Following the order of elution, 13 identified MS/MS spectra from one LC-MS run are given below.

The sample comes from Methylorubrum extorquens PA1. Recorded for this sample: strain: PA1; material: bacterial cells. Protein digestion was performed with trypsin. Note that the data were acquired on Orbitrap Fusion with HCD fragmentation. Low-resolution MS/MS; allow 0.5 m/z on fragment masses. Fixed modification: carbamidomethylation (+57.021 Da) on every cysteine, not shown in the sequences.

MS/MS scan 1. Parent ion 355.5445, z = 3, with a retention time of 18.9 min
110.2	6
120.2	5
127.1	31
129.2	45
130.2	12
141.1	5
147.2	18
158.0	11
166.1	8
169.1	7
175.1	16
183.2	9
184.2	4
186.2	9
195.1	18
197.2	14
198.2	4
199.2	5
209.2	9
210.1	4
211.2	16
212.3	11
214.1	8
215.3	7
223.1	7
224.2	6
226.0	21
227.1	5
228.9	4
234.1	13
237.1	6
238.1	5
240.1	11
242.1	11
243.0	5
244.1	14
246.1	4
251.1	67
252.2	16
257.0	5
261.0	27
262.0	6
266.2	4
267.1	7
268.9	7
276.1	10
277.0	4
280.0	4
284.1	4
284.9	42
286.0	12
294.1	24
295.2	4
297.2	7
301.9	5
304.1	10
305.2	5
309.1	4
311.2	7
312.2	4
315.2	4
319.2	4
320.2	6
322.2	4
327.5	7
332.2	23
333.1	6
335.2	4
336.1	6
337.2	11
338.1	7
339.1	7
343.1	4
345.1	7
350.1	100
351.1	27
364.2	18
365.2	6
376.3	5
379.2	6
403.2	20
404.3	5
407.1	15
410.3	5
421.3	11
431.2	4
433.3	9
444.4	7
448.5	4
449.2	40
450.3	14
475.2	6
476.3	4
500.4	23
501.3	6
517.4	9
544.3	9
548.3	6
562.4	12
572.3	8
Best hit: LHVVVNAANK
Conf.: very strong
Source protein: aminomethyltransferase (gcvT, A0A2N9AXB7) | Location: 131-140 | Protein's organism: Methylorubrum extorquens | Measured neutral mass: 1063.612 Da
Fragment ions: y1 = 147.2, y2 = 261.0, y4 = 403.2, b2 = 251.1, b3 = 350.1, b4 = 449.2, b5 = 548.3, y2-NH3 = 244.1, a2 = 223.1, a3 = 322.2, a4 = 421.3, b3+i = 351.1, y4+i = 404.3, b4+i = 450.3

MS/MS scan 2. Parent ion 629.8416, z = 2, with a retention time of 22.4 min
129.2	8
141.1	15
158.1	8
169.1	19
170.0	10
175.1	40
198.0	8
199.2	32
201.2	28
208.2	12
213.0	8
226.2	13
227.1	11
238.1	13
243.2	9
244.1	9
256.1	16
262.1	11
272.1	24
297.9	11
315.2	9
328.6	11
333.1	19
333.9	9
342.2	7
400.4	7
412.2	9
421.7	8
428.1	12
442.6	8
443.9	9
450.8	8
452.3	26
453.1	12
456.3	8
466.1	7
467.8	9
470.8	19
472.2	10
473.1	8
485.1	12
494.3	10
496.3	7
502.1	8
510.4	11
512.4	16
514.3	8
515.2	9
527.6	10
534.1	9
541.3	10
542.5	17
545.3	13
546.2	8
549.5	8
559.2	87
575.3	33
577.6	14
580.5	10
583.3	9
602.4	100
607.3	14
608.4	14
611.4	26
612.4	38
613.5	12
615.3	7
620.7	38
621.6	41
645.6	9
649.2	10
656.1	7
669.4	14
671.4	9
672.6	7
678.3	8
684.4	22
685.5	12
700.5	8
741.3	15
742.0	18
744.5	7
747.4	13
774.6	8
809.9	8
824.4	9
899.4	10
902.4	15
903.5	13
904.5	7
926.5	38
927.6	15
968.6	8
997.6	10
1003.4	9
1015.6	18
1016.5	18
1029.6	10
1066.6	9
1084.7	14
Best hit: IIERGDIEASR
Conf.: very strong
Measured neutral mass: 1257.669 Da
Fragment ions: y1 = 175.1, y2 = 262.1, y3 = 333.1, y5 = 575.3, y7 = 747.4, y8 = 903.5, y8(2+) = 452.3, b4 = 512.4, b6 = 684.4, b8 = 926.5, b9 = 997.6, y1-NH3 = 158.1, y3-H2O = 315.2, b4-H2O = 494.3, b10-H2O = 1066.6, a2 = 199.2, parent-H2O(2+) = 620.7, b6+i = 685.5, y8+i = 904.5, b8+i = 927.6

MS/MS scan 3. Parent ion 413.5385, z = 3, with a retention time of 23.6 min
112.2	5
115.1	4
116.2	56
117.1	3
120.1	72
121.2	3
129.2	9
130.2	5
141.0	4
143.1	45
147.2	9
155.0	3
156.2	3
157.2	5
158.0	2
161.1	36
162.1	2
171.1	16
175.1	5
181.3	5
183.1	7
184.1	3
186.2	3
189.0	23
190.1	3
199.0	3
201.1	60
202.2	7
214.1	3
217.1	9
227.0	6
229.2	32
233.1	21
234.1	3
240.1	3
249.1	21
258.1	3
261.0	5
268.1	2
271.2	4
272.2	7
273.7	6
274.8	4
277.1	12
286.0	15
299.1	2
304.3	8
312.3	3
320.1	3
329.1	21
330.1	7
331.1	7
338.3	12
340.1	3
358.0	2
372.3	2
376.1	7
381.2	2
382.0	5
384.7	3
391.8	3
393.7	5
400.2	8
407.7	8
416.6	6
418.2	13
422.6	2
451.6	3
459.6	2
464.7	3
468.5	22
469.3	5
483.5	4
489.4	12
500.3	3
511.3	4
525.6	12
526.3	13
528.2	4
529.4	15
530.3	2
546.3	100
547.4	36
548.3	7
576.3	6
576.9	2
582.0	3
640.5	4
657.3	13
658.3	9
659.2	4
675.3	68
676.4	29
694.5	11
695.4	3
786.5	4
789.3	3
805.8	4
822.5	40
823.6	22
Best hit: STDLFEGGREK
Conf.: very strong
Measured neutral mass: 1237.594 Da
Fragment ions: y1 = 147.2, y4 = 489.4, y5 = 546.3, y6 = 675.3, y7 = 822.5, y8(2+) = 468.5, y9(2+) = 525.6, y10(2+) = 576.3, b2 = 189.0, y6-H2O = 657.3, y6-H2O(2+) = 329.1, b2-H2O = 171.1, a2 = 161.1, y6(2+) or b6-H2O(2+) = 338.3, immonium F = 120.1, y5+i = 547.4, y6+i = 676.4, y7+i = 823.6

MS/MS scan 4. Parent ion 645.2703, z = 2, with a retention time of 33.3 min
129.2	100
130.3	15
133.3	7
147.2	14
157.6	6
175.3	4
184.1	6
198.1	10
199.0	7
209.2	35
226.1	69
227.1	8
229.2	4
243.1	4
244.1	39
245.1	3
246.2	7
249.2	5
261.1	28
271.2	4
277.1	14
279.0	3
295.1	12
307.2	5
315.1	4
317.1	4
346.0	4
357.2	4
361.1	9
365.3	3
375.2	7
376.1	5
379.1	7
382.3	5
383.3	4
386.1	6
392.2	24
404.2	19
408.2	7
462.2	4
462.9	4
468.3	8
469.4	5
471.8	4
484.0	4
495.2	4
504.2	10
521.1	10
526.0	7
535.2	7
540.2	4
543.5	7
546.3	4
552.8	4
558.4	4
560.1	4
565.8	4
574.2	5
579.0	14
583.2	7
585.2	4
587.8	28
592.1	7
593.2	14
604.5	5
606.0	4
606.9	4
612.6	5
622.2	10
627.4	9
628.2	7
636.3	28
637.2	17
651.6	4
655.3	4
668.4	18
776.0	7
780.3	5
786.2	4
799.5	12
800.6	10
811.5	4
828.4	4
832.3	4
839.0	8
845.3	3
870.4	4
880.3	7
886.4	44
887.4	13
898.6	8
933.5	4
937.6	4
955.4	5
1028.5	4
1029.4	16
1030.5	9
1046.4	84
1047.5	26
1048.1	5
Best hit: DKCSMFEMNK
Conf.: very strong
Source protein: DM2 domain-containing protein (BK022_22630, A0A1S1P1F2) | Location: 93-102 | Protein's organism: Methylorubrum extorquens | Measured neutral mass: 1288.526 Da
Fragment ions: y1 = 147.2, y2 = 261.1, y3 = 392.2, y4 = 521.1, y5 = 668.4, y6 = 799.5, y7 = 886.4, y8 = 1046.4, y9(2+) = 587.8, b2 = 244.1, b3 = 404.2, b5 = 622.2, b8 = 1029.4, y1-H2O = 129.2, y3-NH3 = 375.2, y4-NH3 = 504.2, y8-H2O = 1028.5, b2-H2O = 226.1, b3-H2O = 386.1, b7-H2O = 880.3, parent-H2O(2+) = 636.3, y7+i = 887.4, b8+i = 1030.5, y8+i = 1047.5

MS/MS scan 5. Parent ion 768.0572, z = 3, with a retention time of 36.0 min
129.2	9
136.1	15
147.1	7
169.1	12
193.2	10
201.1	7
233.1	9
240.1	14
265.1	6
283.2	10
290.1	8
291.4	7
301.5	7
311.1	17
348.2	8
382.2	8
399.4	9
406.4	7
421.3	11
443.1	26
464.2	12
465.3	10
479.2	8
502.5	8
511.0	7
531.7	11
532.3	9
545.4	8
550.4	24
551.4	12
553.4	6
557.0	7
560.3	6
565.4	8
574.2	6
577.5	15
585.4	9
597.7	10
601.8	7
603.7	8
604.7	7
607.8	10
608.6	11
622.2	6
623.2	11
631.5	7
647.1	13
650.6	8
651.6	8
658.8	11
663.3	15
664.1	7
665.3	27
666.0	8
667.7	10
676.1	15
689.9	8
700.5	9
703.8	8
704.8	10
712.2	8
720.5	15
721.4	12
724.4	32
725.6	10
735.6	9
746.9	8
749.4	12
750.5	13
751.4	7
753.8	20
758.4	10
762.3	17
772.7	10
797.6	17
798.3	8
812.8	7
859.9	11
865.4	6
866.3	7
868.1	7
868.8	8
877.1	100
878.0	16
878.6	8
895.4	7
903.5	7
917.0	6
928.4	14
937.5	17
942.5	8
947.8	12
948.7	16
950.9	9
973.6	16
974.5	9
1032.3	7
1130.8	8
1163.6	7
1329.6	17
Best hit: APAPAAAPPSAAPYGTNPGEGRPGK
Conf.: strong
Measured neutral mass: 2301.150 Da
Fragment ions: y1 = 147.1, y8 = 797.6, y8(2+) = 399.4, y13 = 1329.6, y13(2+) = 665.3, y18(2+) = 877.1, y20(2+) = 947.8, y22(2+) = 1032.3, y23(3+) = 712.2, b2 = 169.1, b3 = 240.1, b6 = 479.2, b7 = 550.4, b12 = 973.6, y1-H2O = 129.2, y3-H2O = 283.2, y18-H2O(2+) = 868.1, y19-H2O(2+) = 903.5, b7-H2O = 532.3, parent-H2O(3+) = 762.3, immonium Y = 136.1, b12+i = 974.5

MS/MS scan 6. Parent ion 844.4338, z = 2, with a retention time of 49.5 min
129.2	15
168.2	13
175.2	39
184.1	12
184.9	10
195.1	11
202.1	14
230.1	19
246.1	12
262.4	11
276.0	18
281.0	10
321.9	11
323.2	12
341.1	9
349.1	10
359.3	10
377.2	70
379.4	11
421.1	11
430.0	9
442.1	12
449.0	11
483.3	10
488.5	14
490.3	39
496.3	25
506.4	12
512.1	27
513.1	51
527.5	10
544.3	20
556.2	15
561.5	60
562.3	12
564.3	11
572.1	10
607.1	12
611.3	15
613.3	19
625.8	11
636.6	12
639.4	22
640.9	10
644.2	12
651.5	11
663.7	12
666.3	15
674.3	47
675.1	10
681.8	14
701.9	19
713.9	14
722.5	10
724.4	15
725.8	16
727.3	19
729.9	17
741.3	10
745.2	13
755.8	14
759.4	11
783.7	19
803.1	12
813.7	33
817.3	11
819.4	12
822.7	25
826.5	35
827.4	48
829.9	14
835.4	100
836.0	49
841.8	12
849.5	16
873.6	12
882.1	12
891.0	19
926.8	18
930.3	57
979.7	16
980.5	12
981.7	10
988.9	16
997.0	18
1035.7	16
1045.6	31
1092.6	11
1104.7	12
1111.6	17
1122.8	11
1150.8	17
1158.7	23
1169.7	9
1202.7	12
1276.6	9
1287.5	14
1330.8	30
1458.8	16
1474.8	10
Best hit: QTQGDLDQQIAITTR
Conf.: very strong
Source protein: Efflux RND transporter periplasmic adaptor subunit (KEC54_15855, A0AAX3WBK0) | Location: 344-358 | Protein's organism: Methylorubrum extorquens | Measured neutral mass: 1686.853 Da
Fragment ions: y1 = 175.2, y2 = 276.0, y3 = 377.2, y4 = 490.3, y5 = 561.5, y6 = 674.3, y8 = 930.3, y9 = 1045.6, y10 = 1158.7, y12 = 1330.8, y13 = 1458.8, y13(2+) = 729.9, b2 = 230.1, y3-H2O = 359.3, y5-NH3 = 544.3, b3-NH3 = 341.1, b5-H2O = 512.1, b5-NH3 = 513.1, b7-NH3 = 741.3, a2 = 202.1, parent-H2O(2+) = 835.4, y5+i = 562.3

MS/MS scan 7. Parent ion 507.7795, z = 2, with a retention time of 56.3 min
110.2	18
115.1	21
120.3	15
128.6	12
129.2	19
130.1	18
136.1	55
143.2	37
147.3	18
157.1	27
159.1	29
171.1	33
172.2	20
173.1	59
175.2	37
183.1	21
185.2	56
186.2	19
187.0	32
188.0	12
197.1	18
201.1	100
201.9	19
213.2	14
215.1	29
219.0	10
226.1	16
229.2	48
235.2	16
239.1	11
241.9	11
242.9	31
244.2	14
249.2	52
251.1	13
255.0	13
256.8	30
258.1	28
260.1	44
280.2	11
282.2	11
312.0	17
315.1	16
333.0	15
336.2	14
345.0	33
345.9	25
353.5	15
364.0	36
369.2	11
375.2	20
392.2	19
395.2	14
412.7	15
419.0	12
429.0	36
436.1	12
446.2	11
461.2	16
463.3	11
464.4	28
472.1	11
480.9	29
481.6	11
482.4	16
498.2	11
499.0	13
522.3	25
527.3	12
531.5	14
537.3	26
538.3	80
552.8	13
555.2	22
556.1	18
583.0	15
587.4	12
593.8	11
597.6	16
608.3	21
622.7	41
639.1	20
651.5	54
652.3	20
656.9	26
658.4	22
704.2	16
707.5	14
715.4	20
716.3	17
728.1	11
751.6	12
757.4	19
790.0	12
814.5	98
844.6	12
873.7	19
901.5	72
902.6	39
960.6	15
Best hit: ISYIYDLK
Conf.: very strong
Measured neutral mass: 1013.544 Da
Fragment ions: y1 = 147.3, y2 = 260.1, y3 = 375.2, y4 = 538.3, y5 = 651.5, y6 = 814.5, y7 = 901.5, b2 = 201.1, b3 = 364.0, b2-H2O = 183.1, a2 = 173.1, a3 = 336.2, parent-H2O(2+) = 499.0, immonium Y = 136.1, y5+i = 652.3, y7+i = 902.6

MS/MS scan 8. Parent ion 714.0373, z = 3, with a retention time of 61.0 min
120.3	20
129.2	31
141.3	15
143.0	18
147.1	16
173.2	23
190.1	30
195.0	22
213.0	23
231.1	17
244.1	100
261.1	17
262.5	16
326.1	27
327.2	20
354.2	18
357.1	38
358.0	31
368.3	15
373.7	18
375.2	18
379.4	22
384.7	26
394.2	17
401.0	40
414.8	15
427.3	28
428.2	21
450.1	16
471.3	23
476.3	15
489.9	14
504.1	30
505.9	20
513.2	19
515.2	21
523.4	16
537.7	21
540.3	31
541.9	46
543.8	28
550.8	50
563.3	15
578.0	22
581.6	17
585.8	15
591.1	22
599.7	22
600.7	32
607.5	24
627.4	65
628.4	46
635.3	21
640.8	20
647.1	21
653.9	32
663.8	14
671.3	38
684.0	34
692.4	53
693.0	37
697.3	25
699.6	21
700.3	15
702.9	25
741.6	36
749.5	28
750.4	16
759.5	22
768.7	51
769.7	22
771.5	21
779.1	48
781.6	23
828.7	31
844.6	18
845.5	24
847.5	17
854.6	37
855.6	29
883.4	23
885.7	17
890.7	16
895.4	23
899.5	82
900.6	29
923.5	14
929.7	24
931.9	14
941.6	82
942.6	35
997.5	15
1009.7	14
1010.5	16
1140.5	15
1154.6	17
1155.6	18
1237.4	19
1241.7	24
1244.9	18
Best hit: ETLPHAHISGGVSNLSFAFR
Conf.: very strong
Measured neutral mass: 2139.090 Da
Fragment ions: y4 = 540.3, y5 = 627.4, y7 = 854.6, y8 = 941.6, y8(2+) = 471.3, y11 = 1154.6, y11(2+) = 578.0, y12 = 1241.7, y19(3+) = 671.3, b8 = 899.5, b11(2+) = 550.8, b12(2+) = 600.7, b11-H2O(2+) = 541.9, immonium F = 120.3, b8+i = 900.6, y8+i = 942.6

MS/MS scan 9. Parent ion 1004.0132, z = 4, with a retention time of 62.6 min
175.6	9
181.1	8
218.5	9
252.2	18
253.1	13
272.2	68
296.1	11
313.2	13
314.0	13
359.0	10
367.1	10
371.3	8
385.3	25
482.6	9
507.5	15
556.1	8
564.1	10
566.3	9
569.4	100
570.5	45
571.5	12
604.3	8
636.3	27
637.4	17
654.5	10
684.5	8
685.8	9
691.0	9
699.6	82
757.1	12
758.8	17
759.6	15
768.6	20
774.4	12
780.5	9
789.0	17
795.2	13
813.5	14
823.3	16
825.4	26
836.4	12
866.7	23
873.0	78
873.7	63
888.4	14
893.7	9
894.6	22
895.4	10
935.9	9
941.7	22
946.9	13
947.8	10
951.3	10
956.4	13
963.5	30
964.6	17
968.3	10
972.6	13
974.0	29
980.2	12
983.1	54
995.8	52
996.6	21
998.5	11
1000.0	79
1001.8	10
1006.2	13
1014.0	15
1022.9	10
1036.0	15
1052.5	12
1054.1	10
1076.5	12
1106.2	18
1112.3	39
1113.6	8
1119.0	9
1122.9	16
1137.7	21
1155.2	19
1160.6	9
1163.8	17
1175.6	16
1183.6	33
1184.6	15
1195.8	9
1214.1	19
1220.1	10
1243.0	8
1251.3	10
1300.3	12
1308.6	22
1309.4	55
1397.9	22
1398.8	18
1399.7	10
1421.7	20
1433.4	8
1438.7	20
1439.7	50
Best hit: AAAAGPLKGVLGVTDRPNVSIDFNHDPHSSTFHLDQTK
Conf.: strong
Measured neutral mass: 4012.024 Da
Fragment ions: y5 = 604.3, y7 = 888.4, y9 = 1076.5, y12 = 1397.9, y12(2+) = 699.6, y21(2+) = 1220.1, y30(3+) = 1112.3, b10 = 836.4, b19(2+) = 894.6, b25(2+) = 1251.3, b26(2+) = 1308.6, b26(3+) = 873.0, y12+i = 1398.8

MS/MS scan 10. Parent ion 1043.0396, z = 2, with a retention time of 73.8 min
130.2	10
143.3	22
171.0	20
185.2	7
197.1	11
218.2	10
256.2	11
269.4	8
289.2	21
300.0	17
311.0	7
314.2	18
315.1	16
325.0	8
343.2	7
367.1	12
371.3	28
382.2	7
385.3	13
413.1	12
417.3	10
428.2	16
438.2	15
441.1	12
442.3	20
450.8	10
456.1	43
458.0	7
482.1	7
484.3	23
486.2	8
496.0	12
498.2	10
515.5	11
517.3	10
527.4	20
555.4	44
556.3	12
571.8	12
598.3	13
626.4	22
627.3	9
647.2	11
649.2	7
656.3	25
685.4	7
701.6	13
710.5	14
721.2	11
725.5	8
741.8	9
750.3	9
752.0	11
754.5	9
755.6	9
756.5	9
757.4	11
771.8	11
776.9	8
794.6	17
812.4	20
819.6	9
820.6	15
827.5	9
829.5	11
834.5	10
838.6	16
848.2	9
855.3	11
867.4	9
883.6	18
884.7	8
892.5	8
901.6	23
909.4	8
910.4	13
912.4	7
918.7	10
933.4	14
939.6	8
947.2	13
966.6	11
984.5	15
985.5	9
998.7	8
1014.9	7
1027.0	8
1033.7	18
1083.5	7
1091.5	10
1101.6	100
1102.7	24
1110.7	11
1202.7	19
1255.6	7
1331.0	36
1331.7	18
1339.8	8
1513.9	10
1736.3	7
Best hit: AVEALAAEGATPASSLEDLAAK
Conf.: very strong
Source protein: Decarboxylating 6-phosphogluconate dehydrogenase (gnd, A0AAX3WGV5) | Location: 35-56 | Protein's organism: Methylorubrum extorquens | Measured neutral mass: 2084.065 Da
Fragment ions: y2 = 218.2, y3 = 289.2, y5 = 517.3, y9 = 933.4, y11 = 1101.6, y12 = 1202.7, b2 = 171.0, b3 = 300.0, b4 = 371.3, b5 = 484.3, b6 = 555.4, b7 = 626.4, b9 = 812.4, b10 = 883.6, b11 = 984.5, y4-NH3 = 385.3, y11-H2O = 1083.5, y13-H2O = 1255.6, y21-H2O(2+) = 998.7, b11-H2O = 966.6, a2 = 143.3, a4 = 343.2, a6 = 527.4, a7 = 598.3, b6+i = 556.3, b7+i = 627.3, b10+i = 884.7, b11+i = 985.5, y11+i = 1102.7

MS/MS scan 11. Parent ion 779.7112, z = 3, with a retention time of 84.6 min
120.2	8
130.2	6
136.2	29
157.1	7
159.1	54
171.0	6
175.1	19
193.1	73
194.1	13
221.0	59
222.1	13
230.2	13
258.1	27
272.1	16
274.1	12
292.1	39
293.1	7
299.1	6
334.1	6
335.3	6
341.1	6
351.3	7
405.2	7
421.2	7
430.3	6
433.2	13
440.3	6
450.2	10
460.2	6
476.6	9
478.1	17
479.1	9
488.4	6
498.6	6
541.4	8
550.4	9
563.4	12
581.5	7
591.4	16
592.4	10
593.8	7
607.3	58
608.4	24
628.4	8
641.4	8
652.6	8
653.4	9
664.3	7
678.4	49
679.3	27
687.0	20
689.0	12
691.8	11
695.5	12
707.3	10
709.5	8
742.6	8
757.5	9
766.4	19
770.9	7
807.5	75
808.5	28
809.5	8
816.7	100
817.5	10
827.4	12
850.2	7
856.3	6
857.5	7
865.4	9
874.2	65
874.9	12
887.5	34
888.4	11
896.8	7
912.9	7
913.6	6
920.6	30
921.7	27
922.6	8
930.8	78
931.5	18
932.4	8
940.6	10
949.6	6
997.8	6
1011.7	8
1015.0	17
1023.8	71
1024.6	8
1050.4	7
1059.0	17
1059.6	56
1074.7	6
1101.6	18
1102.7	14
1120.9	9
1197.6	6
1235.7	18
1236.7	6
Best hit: GYAWLDTGTHDSLLEAGEFVR
Conf.: very strong
Measured neutral mass: 2336.112 Da
Fragment ions: y1 = 175.1, y3 = 421.2, y4 = 550.4, y5 = 607.3, y6 = 678.4, y7 = 807.5, y8 = 920.6, y11 = 1235.7, y12(2+) = 687.0, y15(2+) = 816.7, y16(2+) = 874.2, y17(2+) = 930.8, y18(2+) = 1023.8, y19(2+) = 1059.0, b2 = 221.0, b3 = 292.1, b4 = 478.1, b5 = 591.4, b13(2+) = 709.5, y1-H2O = 157.1, b4-H2O = 460.2, a2 = 193.1, y2 or b3-H2O = 274.1, immonium F = 120.2, immonium Y = 136.2, immonium W = 159.1, y5+i = 608.4, y6+i = 679.3, y7+i = 808.5, y11+i = 1236.7

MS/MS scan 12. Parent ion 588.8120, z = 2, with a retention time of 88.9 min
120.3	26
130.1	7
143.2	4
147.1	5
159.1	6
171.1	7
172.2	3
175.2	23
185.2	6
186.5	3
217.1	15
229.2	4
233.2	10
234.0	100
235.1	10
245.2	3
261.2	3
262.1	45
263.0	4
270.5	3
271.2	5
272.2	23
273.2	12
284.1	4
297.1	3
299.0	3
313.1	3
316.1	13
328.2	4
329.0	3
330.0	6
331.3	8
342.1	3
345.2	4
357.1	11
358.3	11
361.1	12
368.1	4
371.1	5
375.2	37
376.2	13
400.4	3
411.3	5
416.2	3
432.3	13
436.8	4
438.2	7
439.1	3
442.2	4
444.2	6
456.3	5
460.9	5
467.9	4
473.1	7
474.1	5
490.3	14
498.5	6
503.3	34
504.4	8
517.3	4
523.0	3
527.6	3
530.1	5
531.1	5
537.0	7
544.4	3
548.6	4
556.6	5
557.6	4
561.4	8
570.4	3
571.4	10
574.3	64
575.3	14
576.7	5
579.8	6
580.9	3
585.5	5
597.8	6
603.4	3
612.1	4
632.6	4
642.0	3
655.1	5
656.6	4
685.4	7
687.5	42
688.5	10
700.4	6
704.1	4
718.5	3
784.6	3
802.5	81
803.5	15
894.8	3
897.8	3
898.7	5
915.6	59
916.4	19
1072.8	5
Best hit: NFLDIAAAWR
Conf.: very strong
Measured neutral mass: 1175.609 Da
Fragment ions: y1 = 175.2, y2 = 361.1, y3 = 432.3, y4 = 503.3, y5 = 574.3, y6 = 687.5, y7 = 802.5, y8 = 915.6, b2 = 262.1, b3 = 375.2, b4 = 490.3, b5 = 603.4, b3-H2O = 357.1, a2 = 234.0, immonium F = 120.3, immonium W = 159.1, b3+i = 376.2, y4+i = 504.4, y5+i = 575.3, y6+i = 688.5, y7+i = 803.5, y8+i = 916.4

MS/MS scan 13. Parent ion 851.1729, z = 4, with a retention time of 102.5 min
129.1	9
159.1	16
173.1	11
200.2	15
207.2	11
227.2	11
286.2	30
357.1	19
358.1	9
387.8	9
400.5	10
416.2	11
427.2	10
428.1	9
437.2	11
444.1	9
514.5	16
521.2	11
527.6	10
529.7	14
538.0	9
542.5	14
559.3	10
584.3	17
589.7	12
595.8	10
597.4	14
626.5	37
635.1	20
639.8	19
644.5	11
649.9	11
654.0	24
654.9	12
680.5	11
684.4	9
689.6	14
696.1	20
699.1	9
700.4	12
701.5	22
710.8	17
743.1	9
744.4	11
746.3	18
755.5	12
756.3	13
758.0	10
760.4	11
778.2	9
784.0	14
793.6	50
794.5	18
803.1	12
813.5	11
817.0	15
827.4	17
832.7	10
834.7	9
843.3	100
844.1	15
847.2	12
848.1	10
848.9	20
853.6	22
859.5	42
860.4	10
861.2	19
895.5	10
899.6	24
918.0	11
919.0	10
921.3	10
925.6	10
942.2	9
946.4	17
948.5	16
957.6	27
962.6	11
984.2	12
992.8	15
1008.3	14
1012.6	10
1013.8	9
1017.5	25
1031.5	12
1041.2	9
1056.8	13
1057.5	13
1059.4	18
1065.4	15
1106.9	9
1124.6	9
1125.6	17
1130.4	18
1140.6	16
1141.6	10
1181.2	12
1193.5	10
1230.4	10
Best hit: SFQDWEREDLIANLVADMKQCPEPIQLR
Conf.: very strong
Source protein: Catalase (katA, A0A1S1NVM4) | Location: 442-469 | Protein's organism: Methylorubrum extorquens | Measured neutral mass: 3400.662 Da
Fragment ions: y3 = 416.2, y5 = 626.5, y6 = 755.5, y8 = 1012.6, y9 = 1140.6, y14(2+) = 843.3, y15(2+) = 899.6, b9 = 1193.5, b9(2+) = 597.4, b10(2+) = 654.0, b13(2+) = 803.1, b14(2+) = 859.5, a2 = 207.2, y13(2+) or b6 = 793.6, immonium W = 159.1, y9+i = 1141.6